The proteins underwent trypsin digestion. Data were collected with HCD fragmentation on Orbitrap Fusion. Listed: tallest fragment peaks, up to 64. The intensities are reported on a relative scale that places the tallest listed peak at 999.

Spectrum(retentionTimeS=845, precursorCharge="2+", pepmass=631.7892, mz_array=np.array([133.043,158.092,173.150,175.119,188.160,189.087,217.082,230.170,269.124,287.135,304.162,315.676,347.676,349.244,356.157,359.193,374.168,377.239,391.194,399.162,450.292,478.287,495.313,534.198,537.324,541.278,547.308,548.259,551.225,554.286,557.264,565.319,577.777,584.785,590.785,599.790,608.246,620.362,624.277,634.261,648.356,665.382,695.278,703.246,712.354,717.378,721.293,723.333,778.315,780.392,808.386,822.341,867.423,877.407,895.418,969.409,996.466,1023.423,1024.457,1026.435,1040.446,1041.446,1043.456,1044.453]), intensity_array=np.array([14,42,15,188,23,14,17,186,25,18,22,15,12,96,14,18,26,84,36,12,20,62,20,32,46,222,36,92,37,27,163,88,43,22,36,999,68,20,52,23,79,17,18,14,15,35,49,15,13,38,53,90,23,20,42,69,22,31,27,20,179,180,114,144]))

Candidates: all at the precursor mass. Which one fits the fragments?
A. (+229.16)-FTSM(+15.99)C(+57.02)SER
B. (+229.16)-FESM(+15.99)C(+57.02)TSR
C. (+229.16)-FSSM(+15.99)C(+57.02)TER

(A)
Matches among the b and y ions: 8 for A, 2 for B and 3 for C.

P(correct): 99%
What each peak is: C(cam) immonium = 133.043 | y1-NH3 = 158.092 | y1 = 175.119 | whole tag = 230.170 | y2-NH3 = 287.135 | y2 = 304.162 | a1 = 349.244 | y3-NH3 = 374.168 | b1 = 377.239 | y3 = 391.194 | a2 = 450.292 | b2 = 478.287 | y4-NH3 = 534.198 | a3 = 537.324 | b3-H2O = 547.308 | y4 = 551.225 | b3 = 565.319 | precursor-CH4SO^2 = 599.790 | y5-CH4SO = 634.261 | b4-CH4SO = 648.356 | b4 = 712.354 | y6-CH4SO = 721.293 | b5-CH4SO = 808.386 | y7-CH4SO = 822.341 | b6-CH4SO = 895.418 | b7-CH4SO = 1024.457